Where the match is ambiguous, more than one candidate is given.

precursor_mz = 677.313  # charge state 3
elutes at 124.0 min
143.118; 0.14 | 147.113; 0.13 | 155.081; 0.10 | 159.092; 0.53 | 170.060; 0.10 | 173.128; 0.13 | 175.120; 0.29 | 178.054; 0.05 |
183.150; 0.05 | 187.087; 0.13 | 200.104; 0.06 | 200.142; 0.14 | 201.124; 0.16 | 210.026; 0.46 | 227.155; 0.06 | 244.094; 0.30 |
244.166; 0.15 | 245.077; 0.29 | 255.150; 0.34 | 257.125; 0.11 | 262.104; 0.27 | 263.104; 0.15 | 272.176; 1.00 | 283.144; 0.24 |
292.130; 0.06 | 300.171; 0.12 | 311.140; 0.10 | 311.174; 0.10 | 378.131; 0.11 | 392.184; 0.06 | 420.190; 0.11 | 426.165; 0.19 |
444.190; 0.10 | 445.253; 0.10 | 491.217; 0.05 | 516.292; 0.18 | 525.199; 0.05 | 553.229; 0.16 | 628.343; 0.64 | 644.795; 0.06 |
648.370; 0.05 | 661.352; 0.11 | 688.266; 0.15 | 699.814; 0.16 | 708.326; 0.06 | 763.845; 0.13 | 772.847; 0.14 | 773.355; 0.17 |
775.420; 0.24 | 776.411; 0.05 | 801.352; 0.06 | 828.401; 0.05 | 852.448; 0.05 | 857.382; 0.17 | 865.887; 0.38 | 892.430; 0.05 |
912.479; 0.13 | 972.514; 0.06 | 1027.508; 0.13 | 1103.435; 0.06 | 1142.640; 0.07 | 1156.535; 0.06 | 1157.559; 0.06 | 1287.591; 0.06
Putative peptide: WIWEQMEDHFPQLDR [99%]
Mods: none
Share of listed intensity explained: 47%
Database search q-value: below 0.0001
Order not shown by the fragments: W1-I2, P11-D14
Explained peaks: 272.176 [a2], 628.343 [y5], 159.092 [W immonium], 865.887 [y13^2], 175.120 [y1], 245.077 [int. ED], 775.420 [y6], 773.355 [y12^2 iso1], 857.382 [b6-NH3], 699.814 [y11-NH3^2], 772.847 [y12^2], 912.479 [y7], 763.845 [y12-H2O^2], 1027.508 [y8], 300.171 [b2], 444.190 [int. WEQ], 1156.535 [y9], 1287.591 [y10], 708.326 [y11^2]
Looks chimeric with: YFDFDIYGAQD (2+, m/z 677.29): 262.104 [y2], 311.140 [b2], 426.165 [b3], 553.229 [y5], 688.266 [b5], 801.352 [b6]

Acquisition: The digestion used trypsin. Mass spectrometer: Q Exactive.